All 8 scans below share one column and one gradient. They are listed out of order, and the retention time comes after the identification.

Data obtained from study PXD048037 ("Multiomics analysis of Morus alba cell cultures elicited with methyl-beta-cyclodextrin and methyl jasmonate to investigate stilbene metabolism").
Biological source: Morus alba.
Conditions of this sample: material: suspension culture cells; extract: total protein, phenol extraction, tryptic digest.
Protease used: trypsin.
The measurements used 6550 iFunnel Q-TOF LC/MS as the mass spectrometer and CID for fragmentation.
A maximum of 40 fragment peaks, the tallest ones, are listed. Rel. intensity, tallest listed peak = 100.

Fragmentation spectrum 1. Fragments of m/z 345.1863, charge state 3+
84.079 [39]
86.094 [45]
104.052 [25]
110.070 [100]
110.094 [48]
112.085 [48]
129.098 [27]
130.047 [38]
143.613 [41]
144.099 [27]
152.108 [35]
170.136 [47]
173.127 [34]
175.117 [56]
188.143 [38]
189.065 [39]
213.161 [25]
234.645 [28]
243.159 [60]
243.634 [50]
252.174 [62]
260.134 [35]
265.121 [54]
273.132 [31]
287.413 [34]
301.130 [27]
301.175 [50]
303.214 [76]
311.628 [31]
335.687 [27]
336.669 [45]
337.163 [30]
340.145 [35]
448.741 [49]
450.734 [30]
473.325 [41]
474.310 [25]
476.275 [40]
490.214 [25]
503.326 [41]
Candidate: HYTESLKR
Probability correct: 95%
Peak identities: 110.07 Imm-H, 303.21 y2, 252.17 y4(2+), 243.16 y4-H2O(2+), 175.12 y1, 448.74 y7(2+), 112.09 Imm-R-NH3, 86.09 Imm-L/I, 503.33 y4, 84.08 Imm-K-NH3, 152.11 y2(2+), 273.13 a2, 301.13 b2
RT (min): 7.0

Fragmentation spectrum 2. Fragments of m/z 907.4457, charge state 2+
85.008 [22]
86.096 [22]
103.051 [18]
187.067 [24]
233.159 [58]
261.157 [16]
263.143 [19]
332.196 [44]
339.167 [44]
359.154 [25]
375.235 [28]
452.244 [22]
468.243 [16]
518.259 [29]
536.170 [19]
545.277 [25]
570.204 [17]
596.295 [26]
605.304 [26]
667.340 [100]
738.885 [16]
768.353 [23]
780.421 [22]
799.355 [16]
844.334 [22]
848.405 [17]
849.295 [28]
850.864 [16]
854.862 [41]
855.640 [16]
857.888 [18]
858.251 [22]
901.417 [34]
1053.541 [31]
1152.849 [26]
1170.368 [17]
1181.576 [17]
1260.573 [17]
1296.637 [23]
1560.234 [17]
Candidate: LFAADGGEC(cam)LIAQSYAK
Probability correct: 99%
Peak identities: 667.34 y6, 332.20 b3, 1053.54 y9, 518.26 b5, 596.30 y5, 768.35 y15-H2O(2+), 1296.64 y12, 86.10 Imm-L/I, 780.42 y7, 468.24 y4, 261.16 b2
RT (min): 61.4

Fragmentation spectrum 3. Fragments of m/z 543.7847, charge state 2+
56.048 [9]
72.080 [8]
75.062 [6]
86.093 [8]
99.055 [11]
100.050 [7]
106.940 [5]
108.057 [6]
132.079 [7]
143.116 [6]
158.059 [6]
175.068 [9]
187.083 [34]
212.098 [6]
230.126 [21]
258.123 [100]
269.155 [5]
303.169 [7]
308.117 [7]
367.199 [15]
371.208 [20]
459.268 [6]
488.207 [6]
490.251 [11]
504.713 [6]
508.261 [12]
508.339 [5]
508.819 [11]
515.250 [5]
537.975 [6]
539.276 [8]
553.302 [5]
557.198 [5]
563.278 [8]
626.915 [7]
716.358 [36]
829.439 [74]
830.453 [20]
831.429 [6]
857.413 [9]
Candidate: AWIYSVYGK
Probability correct: 99%
Peak identities: 258.12 b2, 829.44 y7, 716.36 y6, 230.13 a2, 371.21 b3, 367.20 y3, 508.26 y8(2+), 72.08 Imm-V, 553.30 y5
RT (min): 54.4

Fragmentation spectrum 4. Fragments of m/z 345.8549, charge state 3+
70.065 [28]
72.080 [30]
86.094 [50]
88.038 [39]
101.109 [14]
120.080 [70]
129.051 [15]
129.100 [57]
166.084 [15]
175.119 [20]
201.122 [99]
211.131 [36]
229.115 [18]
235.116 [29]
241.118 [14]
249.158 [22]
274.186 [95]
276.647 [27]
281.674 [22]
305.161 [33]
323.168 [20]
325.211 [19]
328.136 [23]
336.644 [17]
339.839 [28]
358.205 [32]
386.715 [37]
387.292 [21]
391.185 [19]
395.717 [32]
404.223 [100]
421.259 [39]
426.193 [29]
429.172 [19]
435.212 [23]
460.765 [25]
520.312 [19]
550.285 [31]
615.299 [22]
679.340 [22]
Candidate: DLKEEFVR
Probability correct: 99%
Peak identities: 404.22 y6(2+), 201.12 a2, 274.19 y2, 120.08 Imm-F, 86.09 Imm-L/I, 88.04 a1, 421.26 y3, 211.13 y3(2+), 72.08 Imm-V, 235.12 b4-NH3(2+), 460.77 y7(2+), 679.34 y5, 615.30 b5, 175.12 y1, 229.12 b2, 101.11 Imm-K
RT (min): 35.6

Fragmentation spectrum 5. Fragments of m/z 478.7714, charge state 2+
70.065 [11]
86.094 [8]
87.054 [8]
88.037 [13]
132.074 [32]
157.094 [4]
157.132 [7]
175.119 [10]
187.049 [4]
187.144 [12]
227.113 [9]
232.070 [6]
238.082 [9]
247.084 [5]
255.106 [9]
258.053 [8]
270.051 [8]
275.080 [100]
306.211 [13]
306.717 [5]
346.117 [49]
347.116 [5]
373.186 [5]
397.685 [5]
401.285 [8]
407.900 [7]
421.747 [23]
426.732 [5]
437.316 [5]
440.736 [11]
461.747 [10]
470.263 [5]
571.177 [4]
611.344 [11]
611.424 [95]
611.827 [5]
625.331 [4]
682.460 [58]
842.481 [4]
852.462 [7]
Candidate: NC(cam)APLILR
Probability correct: 99%
Peak identities: 275.08 b2, 611.42 y5, 682.46 y6, 346.12 b3, 421.75 y7(2+), 306.21 y5(2+), 70.07 Imm-P, 175.12 y1, 258.05 b2-NH3, 87.05 a1, 86.09 Imm-L/I, 401.29 y3, 247.08 a2, 470.26 prec-NH3(2+), 842.48 y7
RT (min): 43.1

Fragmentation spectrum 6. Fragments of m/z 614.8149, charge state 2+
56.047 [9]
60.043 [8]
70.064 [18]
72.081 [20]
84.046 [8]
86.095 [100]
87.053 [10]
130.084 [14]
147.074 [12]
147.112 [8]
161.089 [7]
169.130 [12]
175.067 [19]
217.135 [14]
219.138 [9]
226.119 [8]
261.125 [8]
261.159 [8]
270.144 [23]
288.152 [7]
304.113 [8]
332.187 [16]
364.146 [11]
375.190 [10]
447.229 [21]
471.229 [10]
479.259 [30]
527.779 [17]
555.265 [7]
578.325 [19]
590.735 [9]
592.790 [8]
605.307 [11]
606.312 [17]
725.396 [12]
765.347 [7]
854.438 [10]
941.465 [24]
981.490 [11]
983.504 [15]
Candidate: SSISEFVFANK
Probability correct: 99%
Peak identities: 86.10 Imm-L/I, 479.26 y4, 941.47 y8, 270.14 b3-H2O, 72.08 Imm-V, 578.33 y5, 527.78 y9(2+), 332.19 y3, 130.08 y1-NH3, 147.07 a2, 725.40 y6, 364.15 internal-SEF, 854.44 y7, 471.23 y8(2+), 375.19 b4, 147.11 y1, 60.04 Imm-S, 261.16 y2, 288.15 b3
RT (min): 59.8

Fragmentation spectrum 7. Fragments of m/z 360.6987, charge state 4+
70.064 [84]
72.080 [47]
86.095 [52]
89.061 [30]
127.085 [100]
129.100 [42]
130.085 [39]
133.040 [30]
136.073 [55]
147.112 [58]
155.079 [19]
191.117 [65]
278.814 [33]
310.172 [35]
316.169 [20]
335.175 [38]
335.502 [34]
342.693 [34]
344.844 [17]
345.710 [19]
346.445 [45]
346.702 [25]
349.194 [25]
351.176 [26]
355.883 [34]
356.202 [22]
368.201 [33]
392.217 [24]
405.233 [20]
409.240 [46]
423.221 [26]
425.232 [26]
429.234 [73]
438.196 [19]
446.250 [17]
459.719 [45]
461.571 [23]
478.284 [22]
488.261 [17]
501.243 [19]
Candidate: GPSDQHKPAIVYK
Probability correct: 99%
Peak identities: 127.09 a2, 70.06 Imm-P, 429.23 y11(3+), 147.11 y1, 136.07 Imm-Y, 86.10 Imm-L/I, 72.08 Imm-V, 409.24 y3, 459.72 b9(2+), 129.10 y1-H2O, 130.09 y1-NH3, 310.17 y2, 392.22 y3-NH3, 478.28 y8(2+), 155.08 b2, 345.71 y6(2+)
RT (min): 18.5

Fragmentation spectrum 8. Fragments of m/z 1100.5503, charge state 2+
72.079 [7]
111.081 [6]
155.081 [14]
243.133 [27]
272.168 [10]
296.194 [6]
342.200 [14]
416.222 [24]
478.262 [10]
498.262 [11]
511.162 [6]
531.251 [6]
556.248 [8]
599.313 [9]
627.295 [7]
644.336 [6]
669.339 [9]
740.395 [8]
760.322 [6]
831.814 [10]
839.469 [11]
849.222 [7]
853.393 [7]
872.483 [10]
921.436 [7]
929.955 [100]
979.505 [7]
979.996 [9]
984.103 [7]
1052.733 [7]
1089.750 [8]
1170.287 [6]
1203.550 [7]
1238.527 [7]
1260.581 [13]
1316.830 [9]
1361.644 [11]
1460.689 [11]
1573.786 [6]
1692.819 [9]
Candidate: EIVPGMIVTGMEVAEIDGSPR
Probability correct: 99%
Peak identities: 929.96 y18(2+), 243.13 b2, 416.22 y4, 155.08 internal-PG, 342.20 b3, 1260.58 y12, 1460.69 y14, 839.47 b8, 1361.64 y13, 478.26 b5-H2O, 272.17 y2, 740.40 b7, 72.08 Imm-V, 979.51 y19(2+), 1203.55 y11, 921.44 y18-NH3(2+), 644.34 y6, 531.25 y5, 1573.79 y15
RT (min): 88.6